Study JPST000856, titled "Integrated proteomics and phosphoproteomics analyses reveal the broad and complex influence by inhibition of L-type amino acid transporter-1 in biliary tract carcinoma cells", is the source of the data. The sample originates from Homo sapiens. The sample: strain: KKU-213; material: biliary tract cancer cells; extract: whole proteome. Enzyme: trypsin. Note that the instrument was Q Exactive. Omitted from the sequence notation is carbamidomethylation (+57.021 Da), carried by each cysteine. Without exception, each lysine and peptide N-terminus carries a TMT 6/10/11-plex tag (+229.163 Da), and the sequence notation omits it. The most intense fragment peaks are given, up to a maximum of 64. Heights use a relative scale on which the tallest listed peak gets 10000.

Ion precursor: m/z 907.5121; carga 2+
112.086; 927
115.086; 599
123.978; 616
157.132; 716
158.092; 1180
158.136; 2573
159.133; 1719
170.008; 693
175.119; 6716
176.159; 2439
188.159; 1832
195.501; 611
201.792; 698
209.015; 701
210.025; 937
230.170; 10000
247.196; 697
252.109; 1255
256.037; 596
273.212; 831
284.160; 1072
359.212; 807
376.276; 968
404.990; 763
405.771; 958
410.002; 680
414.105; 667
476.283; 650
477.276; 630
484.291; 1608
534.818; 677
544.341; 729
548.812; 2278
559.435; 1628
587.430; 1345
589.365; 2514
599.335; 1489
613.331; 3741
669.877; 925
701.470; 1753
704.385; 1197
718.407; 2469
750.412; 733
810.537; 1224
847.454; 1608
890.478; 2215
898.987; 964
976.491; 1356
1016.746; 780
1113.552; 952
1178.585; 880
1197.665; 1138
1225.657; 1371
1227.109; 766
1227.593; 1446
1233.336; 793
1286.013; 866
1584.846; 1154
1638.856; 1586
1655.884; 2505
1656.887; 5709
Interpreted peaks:
175.119 y1
476.283 y4
589.365 y5
718.407 y6
847.454 y7
976.491 y8
1113.552 y9
1227.593 y10
587.430 b1
701.470 b2
548.812 b5++
1225.657 b6
613.331 b6++
669.877 b7++
158.092 y1-NH3
704.385 b8-H2O++
559.435 a1
810.537 a3
1197.665 a6
898.987 prec-NH3++
112.086 immonium R-NH3
230.170 whole tag
Sequence: KNHEEEISTLR - 99%
Molecular formula: C72[13C]8H134N20[15N]2O25
Theoretical neutral mass: 1813.0100 Da
Matched intensity: 50%
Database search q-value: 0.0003
Protein's organism: Homo sapiens
Observed mass: 1813.010 Da